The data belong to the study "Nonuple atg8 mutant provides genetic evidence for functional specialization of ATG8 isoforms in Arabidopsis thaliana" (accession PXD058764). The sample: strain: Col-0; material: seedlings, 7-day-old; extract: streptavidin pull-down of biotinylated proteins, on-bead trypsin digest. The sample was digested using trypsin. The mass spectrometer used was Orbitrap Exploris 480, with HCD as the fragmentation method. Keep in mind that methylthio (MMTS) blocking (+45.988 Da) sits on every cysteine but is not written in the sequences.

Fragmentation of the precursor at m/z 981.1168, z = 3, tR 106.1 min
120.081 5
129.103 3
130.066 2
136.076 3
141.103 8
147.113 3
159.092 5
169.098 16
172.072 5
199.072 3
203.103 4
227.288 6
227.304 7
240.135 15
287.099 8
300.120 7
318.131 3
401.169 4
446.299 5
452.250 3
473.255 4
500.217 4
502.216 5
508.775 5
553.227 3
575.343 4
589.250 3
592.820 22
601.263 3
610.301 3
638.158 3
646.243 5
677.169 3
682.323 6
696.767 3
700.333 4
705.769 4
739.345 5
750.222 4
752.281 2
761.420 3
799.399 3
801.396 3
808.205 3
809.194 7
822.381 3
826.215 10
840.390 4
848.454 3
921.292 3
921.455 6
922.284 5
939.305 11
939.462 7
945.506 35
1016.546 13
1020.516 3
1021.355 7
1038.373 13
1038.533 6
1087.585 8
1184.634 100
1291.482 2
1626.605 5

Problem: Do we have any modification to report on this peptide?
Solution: Yes, specifically deamidation on N6.

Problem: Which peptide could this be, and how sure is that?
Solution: NGDCSN[Deamidated]GMIVSTTTESIPAAPSWETVVK, near certain, 98%

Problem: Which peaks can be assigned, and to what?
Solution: 129.103 = y1-H2O, 141.103 = internal-PA-CO, 147.113 = y1, 159.092 = immonium W, 169.098 = internal-PA, 172.072 = b2, 203.103 = internal-TT, 240.135 = internal-PAA, 287.099 = b3, 300.120 = internal-TES-H2O, 318.131 = internal-TES, 446.299 = y4, 473.255 = y8 2+, 500.217 = internal-PSWE, 508.775 = y9 2+, 575.343 = y5, 592.820 = y11 2+, 601.263 = internal-PSWET, 610.301 = internal-PAAPSW, 638.158 = b6, 677.169 = b7-H2O, 700.333 = internal-PSWETV, 761.420 = y6, 808.205 = b8-H2O, 809.194 = b8-NH3, 826.215 = b8, 848.454 = y7, 921.292 = b9-H2O, 922.284 = b9-NH3, 939.305 = b9, 945.506 = y8, 1016.546 = y9, 1038.373 = b10, 1087.585 = y10, 1184.634 = y11, 1626.605 = b16-H2O

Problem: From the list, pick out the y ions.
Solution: y1, y4, y5, y6, y7, y8, y9, y10 and y11.

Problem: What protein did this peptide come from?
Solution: Protease Do-like 9 (DEGP9, Q9FL12), residues 93 to 120; number of other genes with the same peptide: 1.

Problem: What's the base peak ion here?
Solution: The ion y11 accounts for m/z 1184.634: the last 11 residues (PAAPSWETVVK), charge 1+.

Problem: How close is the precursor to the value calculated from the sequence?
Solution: Theoretical m/z = 981.1136, thus error = +3.2 ppm.